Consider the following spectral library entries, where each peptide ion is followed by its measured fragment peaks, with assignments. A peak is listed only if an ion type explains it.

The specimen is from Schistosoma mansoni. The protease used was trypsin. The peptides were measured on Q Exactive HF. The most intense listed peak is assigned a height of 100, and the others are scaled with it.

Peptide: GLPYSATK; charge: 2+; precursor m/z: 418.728
74.060, int 26 imm. T / 84.081, int 28 imm. K-NH3 / 129.102, int 34 y1-H2O / 130.086, int 17 y1-NH3 / 136.076, int 8 imm. Y / 143.118, int 20 a2 / 147.113, int 20 y1 / 171.112, int 8 b2
248.160, int 3 y2 / 333.676, int 6 y6++ / 406.230, int 6 y4 / 569.295, int 8 y5 / 589.293, int 100 b6
Probability: 0.99

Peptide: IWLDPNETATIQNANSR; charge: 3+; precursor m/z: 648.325
175.119, int 9 y1 / 212.102, int 15 internal-PN / 262.151, int 6 y2 / 272.175, int 28 a2 / 300.170, int 44 b2 / 341.144, int 24 internal-PNE / 359.168, int 3 y3-NH3 / 376.194, int 4 y3
415.197, int 4 internal-WLD / 442.194, int 6 internal-PNET / 447.229, int 13 y4 / 456.174, int 6 internal-DPNE / 528.282, int 9 b4 / 544.247, int 7 y5-NH3 / 561.273, int 56 y5 / 671.322, int 13 y6-H2O
672.304, int 21 y6-NH3 / 689.331, int 100 y6 / 739.380, int 7 b6 / 802.414, int 38 y7 / 868.422, int 8 b7 / 886.440, int 3 y8-NH3 / 903.463, int 55 y8 / 956.493, int 6 y9-H2O
957.485, int 6 y9-NH3 / 974.499, int 32 y9 / 1057.540, int 7 y10-H2O / 1058.520, int 3 y10-NH3 / 1075.549, int 15 y10 / 1123.537, int 3 b10-H2O
Probability: 0.99

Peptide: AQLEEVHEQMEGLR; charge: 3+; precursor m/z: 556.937
158.092, int 2 y1-NH3 / 172.108, int 2 a2 / 175.118, int 12 y1 / 183.076, int 28 b2-NH3 / 200.102, int 32 b2 / 209.139, int 2 internal-VH-CO / 215.139, int 11 internal-LE-CO / 225.122, int 3 internal-LE-H2O
231.097, int 2 internal-EE-CO / 237.134, int 7 internal-VH / 239.114, int 2 internal-HE-CO / 241.081, int 4 internal-EE-H2O / 243.134, int 17 internal-LE / 259.091, int 9 internal-EE / 267.109, int 5 internal-HE / 313.187, int 2 b3
345.224, int 15 y3 / 348.166, int 2 internal-EVH-H2O / 354.165, int 3 internal-LEE-H2O / 366.177, int 3 internal-EVH / 372.174, int 8 internal-LEE / 474.265, int 8 y4 / 495.219, int 3 internal-EEVH / 605.306, int 20 y5
669.809, int 3 y11-H2O++ / 715.356, int 6 y6-H2O / 716.342, int 6 y6-NH3 / 733.363, int 52 y6 / 790.871, int 2 y13-NH3++ / 844.398, int 12 y7-H2O / 862.404, int 98 y7 / 999.468, int 100 y8
1098.528, int 15 y9 / 1227.573, int 7 y10 / 1469.708, int 6 y12
Probability: 0.99